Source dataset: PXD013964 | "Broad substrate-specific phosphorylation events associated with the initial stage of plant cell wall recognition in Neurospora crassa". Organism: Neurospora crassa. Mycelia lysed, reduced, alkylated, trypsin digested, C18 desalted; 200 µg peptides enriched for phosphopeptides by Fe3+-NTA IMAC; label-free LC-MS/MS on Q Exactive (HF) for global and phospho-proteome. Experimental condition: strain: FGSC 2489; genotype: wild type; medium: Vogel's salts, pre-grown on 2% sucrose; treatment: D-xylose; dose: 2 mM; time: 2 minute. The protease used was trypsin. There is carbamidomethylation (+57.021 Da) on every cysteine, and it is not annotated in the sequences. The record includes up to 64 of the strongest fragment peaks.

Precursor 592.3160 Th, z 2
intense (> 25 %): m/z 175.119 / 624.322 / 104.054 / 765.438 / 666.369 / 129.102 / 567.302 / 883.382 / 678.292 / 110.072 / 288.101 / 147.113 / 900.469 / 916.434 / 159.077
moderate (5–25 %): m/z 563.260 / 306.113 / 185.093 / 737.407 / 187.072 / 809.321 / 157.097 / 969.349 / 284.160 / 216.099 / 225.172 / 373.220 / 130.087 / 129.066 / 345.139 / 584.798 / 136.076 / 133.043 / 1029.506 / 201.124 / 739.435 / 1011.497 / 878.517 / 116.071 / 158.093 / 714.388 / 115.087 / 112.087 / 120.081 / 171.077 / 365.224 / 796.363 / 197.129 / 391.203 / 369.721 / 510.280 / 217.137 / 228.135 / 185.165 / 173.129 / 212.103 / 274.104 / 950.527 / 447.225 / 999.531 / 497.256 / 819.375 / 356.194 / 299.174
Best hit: SSMIVVGHPTR (0.99)
Elemental formula: C50H86N16O15S
Bond coverage: 7 of 10
Observed mass: 1182.617 Da
Peaks accounted for: y1 (175.119), imm. M (104.054), y7 (765.438), y6 (666.369), y5 (567.302), imm. H (110.072), b3-H2O (288.101), b3 (306.113), y3 (373.220), y8 (878.517), y1-NH3 (158.093), imm. R-NH3 (112.087), y4 (510.280), y3-NH3 (356.194)